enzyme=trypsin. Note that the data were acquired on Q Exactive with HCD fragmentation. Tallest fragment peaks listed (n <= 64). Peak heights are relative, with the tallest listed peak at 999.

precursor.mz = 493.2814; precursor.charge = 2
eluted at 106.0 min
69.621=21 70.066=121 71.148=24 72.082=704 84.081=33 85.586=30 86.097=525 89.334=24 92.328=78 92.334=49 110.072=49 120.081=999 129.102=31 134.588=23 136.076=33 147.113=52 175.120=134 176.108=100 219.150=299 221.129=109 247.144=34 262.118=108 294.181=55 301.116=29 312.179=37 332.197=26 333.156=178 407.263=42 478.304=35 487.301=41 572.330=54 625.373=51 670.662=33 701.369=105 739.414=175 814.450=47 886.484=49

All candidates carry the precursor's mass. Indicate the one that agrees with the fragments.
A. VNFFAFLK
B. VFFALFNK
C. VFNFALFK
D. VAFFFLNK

Candidate C, VFNFALFK.

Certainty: 99%
Peak labels:
72.082	Imm-V
84.081	Imm-K-NH3
86.097	Imm-L/I
120.081	Imm-F
129.102	y1-H2O
147.113	y1
219.150	a2
247.144	b2
262.118	int. FN
294.181	y2
332.197	int. FAL
333.156	int. NFA
407.263	y3
478.304	y4
625.373	y5
739.414	y6
886.484	y7